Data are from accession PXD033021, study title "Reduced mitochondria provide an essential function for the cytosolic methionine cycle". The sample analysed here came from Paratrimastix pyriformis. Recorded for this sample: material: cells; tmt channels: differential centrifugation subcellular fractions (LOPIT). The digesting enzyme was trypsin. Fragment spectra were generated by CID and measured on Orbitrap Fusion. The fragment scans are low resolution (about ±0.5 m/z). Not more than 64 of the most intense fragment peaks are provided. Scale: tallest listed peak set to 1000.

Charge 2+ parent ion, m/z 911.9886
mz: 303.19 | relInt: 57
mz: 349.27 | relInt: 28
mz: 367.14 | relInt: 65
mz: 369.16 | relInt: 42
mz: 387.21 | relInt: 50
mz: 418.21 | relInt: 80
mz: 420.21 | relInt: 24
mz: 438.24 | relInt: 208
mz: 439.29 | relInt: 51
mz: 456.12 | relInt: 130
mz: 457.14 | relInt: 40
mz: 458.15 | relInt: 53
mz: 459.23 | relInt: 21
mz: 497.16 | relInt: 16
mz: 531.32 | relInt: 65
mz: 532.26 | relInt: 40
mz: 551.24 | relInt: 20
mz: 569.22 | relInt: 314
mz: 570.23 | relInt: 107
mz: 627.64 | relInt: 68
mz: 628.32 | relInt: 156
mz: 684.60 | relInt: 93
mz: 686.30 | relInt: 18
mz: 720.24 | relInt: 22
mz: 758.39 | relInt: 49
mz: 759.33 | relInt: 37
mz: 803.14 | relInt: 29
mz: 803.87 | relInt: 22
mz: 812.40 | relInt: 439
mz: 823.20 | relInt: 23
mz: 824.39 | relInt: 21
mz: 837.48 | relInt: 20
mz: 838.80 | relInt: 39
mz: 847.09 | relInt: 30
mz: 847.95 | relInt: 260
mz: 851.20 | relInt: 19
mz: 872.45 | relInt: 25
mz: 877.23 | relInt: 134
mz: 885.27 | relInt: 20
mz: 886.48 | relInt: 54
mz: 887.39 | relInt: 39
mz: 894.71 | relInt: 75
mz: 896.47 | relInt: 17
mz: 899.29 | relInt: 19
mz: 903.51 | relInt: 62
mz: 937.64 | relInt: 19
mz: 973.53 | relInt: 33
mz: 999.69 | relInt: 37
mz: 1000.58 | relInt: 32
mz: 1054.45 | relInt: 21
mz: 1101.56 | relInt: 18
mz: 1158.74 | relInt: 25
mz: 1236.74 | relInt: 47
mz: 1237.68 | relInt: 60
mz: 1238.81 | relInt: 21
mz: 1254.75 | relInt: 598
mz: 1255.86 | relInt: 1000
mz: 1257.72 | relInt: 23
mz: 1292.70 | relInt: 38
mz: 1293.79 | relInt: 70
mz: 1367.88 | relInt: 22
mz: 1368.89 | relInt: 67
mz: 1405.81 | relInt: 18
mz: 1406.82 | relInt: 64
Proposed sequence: [Acetyl]-SAPSALPGTLQNIIDQR
How sure: very strong
Molecular formula: C78H131N23O27
Theoretical neutral mass: 1821.9585 Da
Error: +2.3 ppm
Cleavages seen: 10 of 16
Source protein: Get3/AsnA (PAPYR_7990, A0ABQ8UBM9)
Organism: Paratrimastix pyriformis
Residues whose order the peaks leave open: P3-A5, P7-T9, N12-I13, Q16-R17
Ion assignments:
y2 303.19
b4-H2O 367.14
y3 418.21
b5-H2O 438.24
b5-H2O M+1 439.29
b5 456.12
b5 M+1 457.14
y4 531.32
b6-H2O 551.24
b6 569.22
b6 M+1 570.23
y11²⁺ 628.32
y12²⁺ 684.60
y6 758.39
y15²⁺ 812.40
b9 824.39
y16²⁺ 847.95
y7 886.48
y7 M+1 887.39
y8 999.69
y11-H2O 1236.74
y11-NH3 1237.68
y11-NH3 M+1 1238.81
y11 1254.75
b13 1292.70
y12 1367.88
b14 1405.81